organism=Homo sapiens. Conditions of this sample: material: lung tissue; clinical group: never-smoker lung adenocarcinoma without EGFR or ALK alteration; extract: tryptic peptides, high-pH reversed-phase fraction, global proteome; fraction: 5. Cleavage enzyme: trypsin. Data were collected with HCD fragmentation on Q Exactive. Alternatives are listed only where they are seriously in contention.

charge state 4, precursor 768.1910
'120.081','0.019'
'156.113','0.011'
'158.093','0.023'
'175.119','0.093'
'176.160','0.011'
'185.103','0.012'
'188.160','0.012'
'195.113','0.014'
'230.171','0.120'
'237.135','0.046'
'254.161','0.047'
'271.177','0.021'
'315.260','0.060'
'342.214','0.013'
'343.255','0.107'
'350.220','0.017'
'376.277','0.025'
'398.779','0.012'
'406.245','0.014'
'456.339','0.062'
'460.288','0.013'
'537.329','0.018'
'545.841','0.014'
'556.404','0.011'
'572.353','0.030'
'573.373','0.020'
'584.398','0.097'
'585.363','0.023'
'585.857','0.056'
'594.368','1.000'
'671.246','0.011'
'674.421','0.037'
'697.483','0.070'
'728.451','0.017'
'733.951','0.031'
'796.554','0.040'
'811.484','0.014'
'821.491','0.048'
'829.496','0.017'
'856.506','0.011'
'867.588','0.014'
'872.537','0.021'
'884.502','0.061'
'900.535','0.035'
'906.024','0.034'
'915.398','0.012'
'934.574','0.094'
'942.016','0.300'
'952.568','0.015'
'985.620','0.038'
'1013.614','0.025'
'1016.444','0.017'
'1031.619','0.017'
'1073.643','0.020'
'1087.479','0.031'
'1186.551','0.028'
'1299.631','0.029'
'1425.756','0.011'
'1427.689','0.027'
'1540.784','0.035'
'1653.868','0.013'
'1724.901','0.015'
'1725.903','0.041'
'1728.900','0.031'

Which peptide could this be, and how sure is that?
(tmt)-ILQLVATGAVRDWDDPRLFTLTALR, confident

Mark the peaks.
y1 at 175.119 | y4 at 460.288 | y5 at 573.373 | y6 at 674.421 | y7 at 821.491 | y8 at 934.574 | y9++ at 545.841 | y10++ at 594.368 | b1 at 343.255 | b2 at 456.339 | b3 at 584.398 | b4 at 697.483 | b5 at 796.554 | b6 at 867.588 | b12++ at 733.951 | b14++ at 884.502 | b15++ at 942.016 | y1-NH3 at 158.093 | y2-NH3 at 271.177 | y3-NH3 at 342.214 | y9-NH3 at 1073.643 | y9-NH3++ at 537.329 | y10-H2O++ at 585.363 | y10-NH3++ at 585.857 | a1 at 315.260 | a3 at 556.404 | int(PR) at 254.161 | int(PRLFTL) at 728.451 | immonium F at 120.081 | tag ion at 230.171

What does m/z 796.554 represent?
The annotation at m/z 796.554 is b5, which stands for the first 5 residues (ILQLV), charge 1+.

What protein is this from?
Glutamine--tRNA ligase (QARS1, P47897), residues 499 to 523.

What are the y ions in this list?
y1, y4, y5, y6, y7, y8, y9 and y10.

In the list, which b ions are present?
b1, b2, b3, b4, b5, b6, b12, b14 and b15.